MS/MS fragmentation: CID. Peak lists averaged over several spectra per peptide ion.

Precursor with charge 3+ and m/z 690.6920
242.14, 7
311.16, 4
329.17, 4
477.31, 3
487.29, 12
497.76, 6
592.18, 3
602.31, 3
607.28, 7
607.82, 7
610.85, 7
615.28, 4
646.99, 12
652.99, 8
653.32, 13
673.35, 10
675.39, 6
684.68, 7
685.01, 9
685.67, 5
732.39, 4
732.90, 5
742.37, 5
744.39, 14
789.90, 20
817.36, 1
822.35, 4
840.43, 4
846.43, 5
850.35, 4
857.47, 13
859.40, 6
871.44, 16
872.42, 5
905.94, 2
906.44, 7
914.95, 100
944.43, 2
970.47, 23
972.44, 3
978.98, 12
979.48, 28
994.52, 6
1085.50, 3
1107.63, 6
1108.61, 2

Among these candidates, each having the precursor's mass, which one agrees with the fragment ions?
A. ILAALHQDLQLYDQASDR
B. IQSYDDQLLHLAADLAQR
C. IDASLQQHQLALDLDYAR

The answer is IQSYDDQLLHLAADLAQR, option B. Ion types: b and y; matched: 1 for A, 17 for B and 1 for C.

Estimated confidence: 99%
Labelled peaks: 242.14 -> b2; 311.16 -> b3-H2O; 329.17 -> b3; 477.31 -> int LLHL; 487.29 -> y4; 497.76 -> y9++; 602.31 -> y5; 610.85 -> y11++; 652.99 -> y17+++; 653.32 -> y17+++ 13C; 673.35 -> y6; 684.68 -> p-H2O+++; 685.01 -> p-NH3+++; 732.39 -> y13++; 732.90 -> y13++ 13C; 744.39 -> y7; 789.90 -> y14++; 822.35 -> a7; 840.43 -> y8-NH3; 850.35 -> b7; 857.47 -> y8; 871.44 -> y15++; 905.94 -> y16-H2O++; 906.44 -> y16-NH3++; 914.95 -> y16++; 970.47 -> y17-NH3++; 978.98 -> y17++; 979.48 -> y17++ 13C; 994.52 -> y9; 1107.63 -> y10